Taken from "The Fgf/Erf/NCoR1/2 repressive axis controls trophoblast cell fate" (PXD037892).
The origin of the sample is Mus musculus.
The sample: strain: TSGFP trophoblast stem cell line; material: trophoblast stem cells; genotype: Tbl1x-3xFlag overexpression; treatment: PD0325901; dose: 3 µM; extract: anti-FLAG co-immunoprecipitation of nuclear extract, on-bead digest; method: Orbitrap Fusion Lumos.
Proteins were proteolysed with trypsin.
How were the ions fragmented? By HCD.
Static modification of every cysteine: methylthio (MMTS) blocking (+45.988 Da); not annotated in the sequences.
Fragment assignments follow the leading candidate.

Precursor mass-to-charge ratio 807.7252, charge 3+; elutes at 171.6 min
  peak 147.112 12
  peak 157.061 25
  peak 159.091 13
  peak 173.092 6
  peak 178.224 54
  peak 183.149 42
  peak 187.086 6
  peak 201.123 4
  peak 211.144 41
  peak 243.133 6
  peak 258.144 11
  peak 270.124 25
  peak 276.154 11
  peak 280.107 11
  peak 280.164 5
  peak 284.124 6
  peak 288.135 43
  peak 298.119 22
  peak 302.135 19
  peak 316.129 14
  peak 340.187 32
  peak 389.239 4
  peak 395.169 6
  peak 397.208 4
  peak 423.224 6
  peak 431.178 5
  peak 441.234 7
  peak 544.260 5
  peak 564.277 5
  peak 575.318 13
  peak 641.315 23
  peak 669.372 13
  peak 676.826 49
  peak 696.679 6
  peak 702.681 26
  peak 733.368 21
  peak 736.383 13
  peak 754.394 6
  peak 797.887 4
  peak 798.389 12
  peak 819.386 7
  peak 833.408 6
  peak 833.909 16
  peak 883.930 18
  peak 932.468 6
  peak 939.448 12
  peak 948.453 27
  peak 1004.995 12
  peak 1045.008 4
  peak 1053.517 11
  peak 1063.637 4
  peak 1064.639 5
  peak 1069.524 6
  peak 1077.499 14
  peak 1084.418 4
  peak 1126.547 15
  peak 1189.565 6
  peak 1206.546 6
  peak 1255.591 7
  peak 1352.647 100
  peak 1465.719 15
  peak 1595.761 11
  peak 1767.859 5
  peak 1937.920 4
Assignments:
  147.112 y1
  159.091 immonium W
  173.092 internal TA
  183.149 internal PL-CO
  211.144 internal PL
  243.133 internal LE
  258.144 y2-H2O
  276.154 y2
  284.124 internal PEG
  288.135 a2
  298.119 b2-H2O
  302.135 internal ETA
  316.129 b2
  340.187 internal PLE
  389.239 y3
  395.169 b3-H2O
  397.208 internal LPEG
  431.178 internal ETAE
  441.234 internal PLET
  575.318 y4
  641.315 internal PLETAE
  676.826 y11^2
  702.681 y18^3
  733.368 y12^2
  797.887 y13^2
  819.386 y6
  833.408 y14^2
  883.930 y15^2
  932.468 y7
  939.448 y16-H2O^2
  948.453 y16^2
  1004.995 y17^2
  1045.008 y18-NH3^2
  1053.517 y18^2
  1069.524 b9
  1126.547 y9
  1255.591 y10
  1465.719 y12
Possible identities: {"EWPLETAELPEGHLEDWLEK": 0.99}
Mods: none
Calculated monoisotopic mass: 2420.1536 Da
Precursor error: +0.1 ppm
Explained intensity: 61%
Backbone bonds with an ion: 16 of 19
From protein: Zinc finger matrin-type protein 5 (Zmat5, Q9CQR5)
Observed mass: 2420.154 Da
Order not shown by the fragments: E1-W2, G12-H13, E15-D16